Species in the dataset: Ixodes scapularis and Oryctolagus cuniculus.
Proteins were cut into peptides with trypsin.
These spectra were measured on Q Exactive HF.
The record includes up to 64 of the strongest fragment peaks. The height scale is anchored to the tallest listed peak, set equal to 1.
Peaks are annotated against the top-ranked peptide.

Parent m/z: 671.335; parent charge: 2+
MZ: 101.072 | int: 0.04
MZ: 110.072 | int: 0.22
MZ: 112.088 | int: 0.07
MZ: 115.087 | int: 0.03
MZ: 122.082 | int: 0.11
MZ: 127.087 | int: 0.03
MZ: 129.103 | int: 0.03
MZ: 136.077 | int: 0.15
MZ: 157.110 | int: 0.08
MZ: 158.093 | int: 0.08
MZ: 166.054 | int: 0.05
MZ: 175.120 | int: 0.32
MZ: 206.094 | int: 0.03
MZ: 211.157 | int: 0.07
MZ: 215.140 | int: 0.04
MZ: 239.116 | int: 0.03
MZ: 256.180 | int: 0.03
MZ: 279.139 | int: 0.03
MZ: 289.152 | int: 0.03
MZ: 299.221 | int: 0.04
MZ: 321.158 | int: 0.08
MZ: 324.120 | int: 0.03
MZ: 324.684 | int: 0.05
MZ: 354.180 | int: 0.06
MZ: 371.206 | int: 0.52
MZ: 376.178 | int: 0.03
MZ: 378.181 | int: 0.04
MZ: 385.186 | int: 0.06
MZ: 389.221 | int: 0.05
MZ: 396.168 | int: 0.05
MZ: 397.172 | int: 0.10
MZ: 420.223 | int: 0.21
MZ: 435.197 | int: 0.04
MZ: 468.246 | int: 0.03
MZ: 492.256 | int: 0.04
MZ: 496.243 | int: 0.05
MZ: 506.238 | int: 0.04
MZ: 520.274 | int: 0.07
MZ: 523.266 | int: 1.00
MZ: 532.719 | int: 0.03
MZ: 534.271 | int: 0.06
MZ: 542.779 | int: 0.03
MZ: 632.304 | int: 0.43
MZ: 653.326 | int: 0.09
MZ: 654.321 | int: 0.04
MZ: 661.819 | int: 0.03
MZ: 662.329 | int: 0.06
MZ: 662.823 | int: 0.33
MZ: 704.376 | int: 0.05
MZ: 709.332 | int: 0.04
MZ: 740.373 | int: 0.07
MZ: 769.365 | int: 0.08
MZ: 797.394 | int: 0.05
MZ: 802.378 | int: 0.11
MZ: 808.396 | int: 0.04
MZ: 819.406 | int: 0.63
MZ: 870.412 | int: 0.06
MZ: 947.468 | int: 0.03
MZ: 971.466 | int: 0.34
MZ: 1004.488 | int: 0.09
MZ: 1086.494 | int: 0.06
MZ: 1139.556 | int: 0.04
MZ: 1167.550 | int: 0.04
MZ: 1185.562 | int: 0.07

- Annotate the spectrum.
  - 175.120: y1 +R
- 523.266: y5
- 709.332: y7 +AD
- 808.396: y8 +V
- 971.466: y9 +Y
- 1086.494: y10 +D
- 1185.562: y11 +V
- 256.180: b2 +RV
- 371.206: b3 +D
- 534.271: b4 +Y
- 704.376: b6 +VA
- 819.406: b7 +D
- 947.468: b9 +AG
- 1004.488: b10 +G
- 1167.550: b11 +Y
- 157.110: y1-H2O
- 158.093: y1-NH3
- 321.158: y2-NH3
- 378.181: y3-NH3
- 435.197: y4-NH3
- 506.238: y5-NH3
- 354.180: b3-NH3
- 802.378: b7-NH3
- 1139.556: a11
- 662.329: precursor-H2O^2
- 662.823: precursor-NH3^2
- 112.088: R-NH3 immonium
- 136.077: Y immonium

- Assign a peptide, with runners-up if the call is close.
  {"RVDYVADAGGYR": 0.99}

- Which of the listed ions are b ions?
  b2, b3, b4, b6, b7, b9, b10 and b11.

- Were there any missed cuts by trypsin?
  1, on the C-terminal side of R1.